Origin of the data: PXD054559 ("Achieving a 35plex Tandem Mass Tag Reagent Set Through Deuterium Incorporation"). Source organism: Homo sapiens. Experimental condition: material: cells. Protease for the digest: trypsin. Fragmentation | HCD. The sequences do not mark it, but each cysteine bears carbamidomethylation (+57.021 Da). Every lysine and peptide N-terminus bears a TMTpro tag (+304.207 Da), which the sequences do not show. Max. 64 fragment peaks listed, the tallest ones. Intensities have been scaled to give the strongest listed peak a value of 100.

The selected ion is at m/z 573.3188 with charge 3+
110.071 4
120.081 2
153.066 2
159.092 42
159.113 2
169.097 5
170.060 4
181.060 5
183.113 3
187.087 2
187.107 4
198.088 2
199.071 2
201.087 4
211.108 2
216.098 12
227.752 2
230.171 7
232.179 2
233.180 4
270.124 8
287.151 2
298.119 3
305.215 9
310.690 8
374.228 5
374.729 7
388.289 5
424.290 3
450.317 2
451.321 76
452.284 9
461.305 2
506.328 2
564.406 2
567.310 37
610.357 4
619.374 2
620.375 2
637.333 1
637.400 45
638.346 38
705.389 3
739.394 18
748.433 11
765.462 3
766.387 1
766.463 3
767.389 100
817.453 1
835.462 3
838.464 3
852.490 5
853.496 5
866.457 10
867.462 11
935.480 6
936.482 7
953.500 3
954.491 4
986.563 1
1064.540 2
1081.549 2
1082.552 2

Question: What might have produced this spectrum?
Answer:
1. FDAEVSQWK, secure

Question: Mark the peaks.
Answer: 451.32: y1; 637.40: y2; 765.46: y3; 852.49: y4; 452.28: b1; 567.31: b2; 638.35: b3; 767.39: b4; 866.46: b5; 1081.55: b7; 620.38: y2-NH3; 310.69: y2-NH3²⁺; 748.43: y3-NH3; 835.46: y4-NH3; 935.48: b6-H2O; 424.29: a1; 610.36: a3; 739.39: a4; 838.46: a5; 159.11: internal VS-CO; 169.10: internal VS-H2O; 187.11: internal VS; 198.09: internal SQ-H2O; 201.09: internal AE; 216.10: internal SQ; 120.08: Imm-F; 159.09: Imm-W; 305.22: tag ion; 853.50: y4 13C; 867.46: b5 13C; 936.48: b6-H2O 13C; 1082.55: b7 13C

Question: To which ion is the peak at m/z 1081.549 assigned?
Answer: m/z 1081.549 is b7: the first 7 residues (FDAEVSQ), charge 1+.